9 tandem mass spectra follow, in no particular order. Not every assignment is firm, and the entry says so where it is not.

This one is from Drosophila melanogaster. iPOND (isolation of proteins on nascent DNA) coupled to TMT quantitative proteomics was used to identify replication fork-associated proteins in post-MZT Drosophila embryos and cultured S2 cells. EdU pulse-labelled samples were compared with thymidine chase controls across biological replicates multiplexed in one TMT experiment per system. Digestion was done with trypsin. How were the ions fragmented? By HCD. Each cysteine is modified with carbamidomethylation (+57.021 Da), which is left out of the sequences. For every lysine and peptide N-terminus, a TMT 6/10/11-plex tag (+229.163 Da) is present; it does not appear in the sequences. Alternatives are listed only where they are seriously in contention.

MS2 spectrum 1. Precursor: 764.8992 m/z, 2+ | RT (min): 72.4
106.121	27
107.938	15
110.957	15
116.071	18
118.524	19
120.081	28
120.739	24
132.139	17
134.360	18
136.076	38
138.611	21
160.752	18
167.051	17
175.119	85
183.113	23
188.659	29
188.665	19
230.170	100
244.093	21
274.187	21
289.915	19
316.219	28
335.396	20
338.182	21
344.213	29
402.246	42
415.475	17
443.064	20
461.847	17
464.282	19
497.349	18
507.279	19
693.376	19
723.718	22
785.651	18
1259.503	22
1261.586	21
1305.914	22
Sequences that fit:
- NYSVFTADQVR (0.70)
Fragment annotation: 230.170 = intact tag; 175.119 = y1; 402.246 = y3; 136.076 = imm(Y); 344.213 = b1; 316.219 = a1; 120.081 = imm(F); 274.187 = y2; 507.279 = b2; 693.376 = b4

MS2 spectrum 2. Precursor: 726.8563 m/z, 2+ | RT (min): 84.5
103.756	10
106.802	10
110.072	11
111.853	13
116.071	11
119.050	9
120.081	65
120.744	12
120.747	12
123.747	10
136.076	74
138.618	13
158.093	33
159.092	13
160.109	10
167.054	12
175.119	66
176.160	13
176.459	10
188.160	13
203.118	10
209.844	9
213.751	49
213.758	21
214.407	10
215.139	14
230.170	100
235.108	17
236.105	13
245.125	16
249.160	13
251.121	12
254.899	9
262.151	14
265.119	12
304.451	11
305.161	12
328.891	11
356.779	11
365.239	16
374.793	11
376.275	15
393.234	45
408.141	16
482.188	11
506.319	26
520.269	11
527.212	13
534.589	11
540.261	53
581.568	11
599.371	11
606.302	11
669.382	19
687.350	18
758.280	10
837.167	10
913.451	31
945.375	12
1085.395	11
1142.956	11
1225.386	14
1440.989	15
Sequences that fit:
- YLYEDFMSR (0.85)
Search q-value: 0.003
Fragment annotation: 230.170 = intact tag; 136.076 = imm(Y); 175.119 = y1; 120.081 = imm(F); 540.261 = y4; 393.234 = b1; 158.093 = y1-17; 913.451 = b5; 506.319 = b2; 669.382 = b3; 365.239 = a1; 408.141 = internal YED; 245.125 = y2-17; 262.151 = y2

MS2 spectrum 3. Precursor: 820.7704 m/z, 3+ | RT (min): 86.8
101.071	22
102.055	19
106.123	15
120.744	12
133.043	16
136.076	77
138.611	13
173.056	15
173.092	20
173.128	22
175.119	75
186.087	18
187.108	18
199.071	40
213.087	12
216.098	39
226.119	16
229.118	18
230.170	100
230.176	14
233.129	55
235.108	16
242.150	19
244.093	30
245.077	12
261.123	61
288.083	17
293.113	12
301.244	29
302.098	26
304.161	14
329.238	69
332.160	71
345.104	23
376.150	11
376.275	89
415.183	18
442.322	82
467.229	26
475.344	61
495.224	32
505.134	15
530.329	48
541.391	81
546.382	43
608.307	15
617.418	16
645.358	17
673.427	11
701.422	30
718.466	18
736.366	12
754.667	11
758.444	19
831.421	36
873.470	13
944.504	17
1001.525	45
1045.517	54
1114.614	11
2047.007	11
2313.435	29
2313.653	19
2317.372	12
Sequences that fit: unknown

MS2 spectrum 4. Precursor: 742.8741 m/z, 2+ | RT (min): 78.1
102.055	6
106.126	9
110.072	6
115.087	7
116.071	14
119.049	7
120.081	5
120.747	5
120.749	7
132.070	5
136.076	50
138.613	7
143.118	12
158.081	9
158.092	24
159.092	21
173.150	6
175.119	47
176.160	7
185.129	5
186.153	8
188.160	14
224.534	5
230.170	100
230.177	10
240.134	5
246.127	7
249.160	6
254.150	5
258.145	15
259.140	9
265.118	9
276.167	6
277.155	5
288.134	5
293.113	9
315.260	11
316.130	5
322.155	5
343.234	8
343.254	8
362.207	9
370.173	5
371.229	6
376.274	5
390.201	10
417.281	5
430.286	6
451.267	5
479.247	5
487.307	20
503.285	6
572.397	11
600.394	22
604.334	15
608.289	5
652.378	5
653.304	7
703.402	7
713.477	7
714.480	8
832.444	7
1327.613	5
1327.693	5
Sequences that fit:
- CITVEWYER (0.75)
Fragment annotation: 230.170 = intact tag; 136.076 = imm(Y); 175.119 = y1; 158.092 = y1-17; 159.092 = imm(W); 604.334 = b3; 390.201 = b1; 362.207 = a1; 832.444 = b5; 703.402 = b4; 653.304 = y4; 503.285 = b2; 102.055 = imm(E)

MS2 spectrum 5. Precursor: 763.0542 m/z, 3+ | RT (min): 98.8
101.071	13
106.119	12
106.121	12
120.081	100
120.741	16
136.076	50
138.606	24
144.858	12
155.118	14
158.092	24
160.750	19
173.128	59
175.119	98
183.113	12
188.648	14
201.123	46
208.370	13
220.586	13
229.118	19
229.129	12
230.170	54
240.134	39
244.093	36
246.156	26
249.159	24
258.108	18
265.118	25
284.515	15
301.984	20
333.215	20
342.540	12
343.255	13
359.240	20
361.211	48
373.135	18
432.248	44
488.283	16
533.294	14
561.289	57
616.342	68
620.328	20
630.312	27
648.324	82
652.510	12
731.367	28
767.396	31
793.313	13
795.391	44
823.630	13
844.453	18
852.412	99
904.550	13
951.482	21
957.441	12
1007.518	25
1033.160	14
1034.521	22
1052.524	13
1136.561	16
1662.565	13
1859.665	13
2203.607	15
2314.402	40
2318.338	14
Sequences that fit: no peptide assigned

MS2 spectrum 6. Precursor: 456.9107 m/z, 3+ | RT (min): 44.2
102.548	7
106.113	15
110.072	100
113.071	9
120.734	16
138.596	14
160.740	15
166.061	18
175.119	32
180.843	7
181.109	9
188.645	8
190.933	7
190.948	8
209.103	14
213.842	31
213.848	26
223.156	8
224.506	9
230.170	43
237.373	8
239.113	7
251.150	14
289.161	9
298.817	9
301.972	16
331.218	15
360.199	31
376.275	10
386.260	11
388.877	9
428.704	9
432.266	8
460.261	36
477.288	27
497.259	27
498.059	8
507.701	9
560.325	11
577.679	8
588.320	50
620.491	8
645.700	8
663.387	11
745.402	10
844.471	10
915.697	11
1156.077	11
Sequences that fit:
- TEQANVHANR (0.90)
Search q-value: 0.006
Protein: Structural maintenance of chromosomes protein 5 (SMC5, Q7YU66)
Fragment annotation: 110.072 = imm(H); 588.320 = b3; 230.170 = intact tag; 460.261 = b2; 175.119 = y1; 360.199 = y3; 497.259 = y4; 331.218 = b1; 560.325 = a3; 289.161 = y2; 432.266 = a2

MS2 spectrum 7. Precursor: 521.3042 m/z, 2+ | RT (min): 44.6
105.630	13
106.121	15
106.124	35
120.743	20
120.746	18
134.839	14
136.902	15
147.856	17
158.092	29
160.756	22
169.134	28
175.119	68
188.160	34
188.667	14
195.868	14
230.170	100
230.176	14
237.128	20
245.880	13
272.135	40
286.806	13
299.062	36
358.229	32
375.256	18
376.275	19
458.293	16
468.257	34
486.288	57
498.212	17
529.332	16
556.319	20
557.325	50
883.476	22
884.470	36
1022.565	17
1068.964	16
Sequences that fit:
- QQAPVNR (0.30)
Fragment annotation: 230.170 = intact tag; 175.119 = y1; 486.288 = b2; 557.325 = b3; 272.135 = y2-17; 468.257 = y4-17; 358.229 = b1; 158.092 = y1-17; 556.319 = y5; 458.293 = a2; 529.332 = a3

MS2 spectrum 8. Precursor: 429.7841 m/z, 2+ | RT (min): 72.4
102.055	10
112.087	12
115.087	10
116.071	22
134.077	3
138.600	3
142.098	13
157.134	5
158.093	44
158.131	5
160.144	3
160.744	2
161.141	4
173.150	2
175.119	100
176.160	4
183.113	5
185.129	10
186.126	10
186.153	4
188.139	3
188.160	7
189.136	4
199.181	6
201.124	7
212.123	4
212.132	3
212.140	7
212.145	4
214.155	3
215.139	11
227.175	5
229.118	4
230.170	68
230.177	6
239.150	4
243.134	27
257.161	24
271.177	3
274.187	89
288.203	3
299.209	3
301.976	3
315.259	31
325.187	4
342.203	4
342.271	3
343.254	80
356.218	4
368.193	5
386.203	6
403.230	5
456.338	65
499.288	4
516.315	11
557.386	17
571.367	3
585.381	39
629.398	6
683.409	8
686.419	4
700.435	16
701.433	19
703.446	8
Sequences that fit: unassigned

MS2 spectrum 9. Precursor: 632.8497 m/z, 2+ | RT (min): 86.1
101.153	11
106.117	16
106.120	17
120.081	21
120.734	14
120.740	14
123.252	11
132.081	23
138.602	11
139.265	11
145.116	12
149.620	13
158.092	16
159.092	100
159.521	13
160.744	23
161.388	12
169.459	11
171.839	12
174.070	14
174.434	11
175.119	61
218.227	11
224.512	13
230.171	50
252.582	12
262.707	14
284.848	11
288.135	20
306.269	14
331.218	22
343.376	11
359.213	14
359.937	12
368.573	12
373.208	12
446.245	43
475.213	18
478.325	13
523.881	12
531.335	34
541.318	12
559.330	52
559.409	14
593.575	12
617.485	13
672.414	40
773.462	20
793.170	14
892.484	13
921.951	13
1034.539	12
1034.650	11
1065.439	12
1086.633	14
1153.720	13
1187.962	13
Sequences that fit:
- ESILTWMR (0.75)
Fragment annotation: 159.092 = imm(W); 175.119 = y1; 559.330 = b3; 230.171 = intact tag; 446.245 = b2; 672.414 = b4; 531.335 = a3; 331.218 = a1; 288.135 = internal TW; 773.462 = b5; 475.213 = y3-17; 158.092 = y1-17; 359.213 = b1; 541.318 = b3-18